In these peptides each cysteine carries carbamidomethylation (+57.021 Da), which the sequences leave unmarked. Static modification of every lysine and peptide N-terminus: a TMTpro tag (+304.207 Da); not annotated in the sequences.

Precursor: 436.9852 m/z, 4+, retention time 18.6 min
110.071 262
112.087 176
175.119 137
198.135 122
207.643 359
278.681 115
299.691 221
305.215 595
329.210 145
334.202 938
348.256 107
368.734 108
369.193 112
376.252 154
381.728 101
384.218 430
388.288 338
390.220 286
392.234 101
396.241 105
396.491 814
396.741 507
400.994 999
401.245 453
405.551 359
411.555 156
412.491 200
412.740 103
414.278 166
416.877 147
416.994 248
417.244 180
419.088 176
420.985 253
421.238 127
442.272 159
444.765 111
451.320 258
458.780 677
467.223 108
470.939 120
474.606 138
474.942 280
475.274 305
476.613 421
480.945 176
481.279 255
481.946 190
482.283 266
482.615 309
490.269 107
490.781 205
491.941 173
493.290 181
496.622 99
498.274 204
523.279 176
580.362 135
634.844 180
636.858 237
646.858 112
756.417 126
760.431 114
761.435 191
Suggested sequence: HRS[Phospho]PM[Oxidation]REK
Reliability: secure
Mods: phosphorylation on S3 and oxidation on M5; Formula: C58[13C]14H124N19[15N]4O22PS; Monoisotopic mass: 1743.9101 Da; Error: +0.9 ppm; Intensity explained: 29%; Organism: Homo sapiens; Neutral mass: 1743.912 Da; Order not fixed by the main ion series: P4-M5
What each peak is: 110.07 is Imm-H, 112.09 is Imm-R-NH3, 299.69 is b2 2+, 305.22 is whole tag, 334.20 is b3-H3PO4 2+, 368.73 is y3 2+, 412.49 is precursor-H3PO4 4+, 412.74 is precursor-H3PO4 4+ isotope, 414.28 is a1, 420.99 is precursor-CH4SO 4+, 421.24 is precursor-CH4SO 4+ isotope, 442.27 is b1, 451.32 is y1, 458.78 is y5-CH4SO 2+, 490.78 is y5 2+, 580.36 is y2

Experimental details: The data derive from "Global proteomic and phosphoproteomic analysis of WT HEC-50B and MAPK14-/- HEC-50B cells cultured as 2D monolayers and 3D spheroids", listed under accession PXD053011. The sample derives from Homo sapiens. Recorded for this sample: strain: HEC-50B; material: cells; time: 12 days culture; extract: phosphopeptides (Fe-NTA enrichment); mixed conditions: wild type and MAPK14 knockout, 2D monolayer and 3D spheroid; fraction: 1. Cleavage enzyme: trypsin. MS instrument: Orbitrap Exploris 480 | fragmentation: HCD.